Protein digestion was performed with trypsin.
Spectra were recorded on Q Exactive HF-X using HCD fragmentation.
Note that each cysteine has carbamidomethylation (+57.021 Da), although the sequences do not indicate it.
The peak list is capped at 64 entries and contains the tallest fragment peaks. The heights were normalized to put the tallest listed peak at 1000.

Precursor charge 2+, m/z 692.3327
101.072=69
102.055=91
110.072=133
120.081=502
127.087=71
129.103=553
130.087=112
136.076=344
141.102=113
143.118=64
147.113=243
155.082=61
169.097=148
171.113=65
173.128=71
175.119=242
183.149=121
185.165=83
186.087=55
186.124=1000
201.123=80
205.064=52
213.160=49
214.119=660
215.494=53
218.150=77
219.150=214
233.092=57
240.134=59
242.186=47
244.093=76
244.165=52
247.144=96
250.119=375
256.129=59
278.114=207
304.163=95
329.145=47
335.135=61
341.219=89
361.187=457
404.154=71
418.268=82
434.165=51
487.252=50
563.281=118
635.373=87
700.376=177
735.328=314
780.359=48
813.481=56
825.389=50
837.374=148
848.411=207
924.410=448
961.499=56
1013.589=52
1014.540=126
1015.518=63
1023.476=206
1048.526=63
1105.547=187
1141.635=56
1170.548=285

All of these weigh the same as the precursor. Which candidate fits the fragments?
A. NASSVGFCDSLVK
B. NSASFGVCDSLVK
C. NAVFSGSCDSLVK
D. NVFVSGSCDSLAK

Candidate D. Compare the matched b and y ions: 3 for A, 2 for B, 3 for C and 10 for D.

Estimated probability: 0.99
Annotation: 120.081 (imm. F), 129.103 (y1-H2O), 130.087 (y1-NH3), 147.113 (y1), 186.124 (a2), 201.123 (y2-NH3), 214.119 (b2), 218.150 (y2), 219.150 (int VF-CO), 247.144 (int VF), 361.187 (b3), 418.268 (y4), 780.359 (y7), 837.374 (y8), 924.410 (y9), 1023.476 (y10), 1170.548 (y11)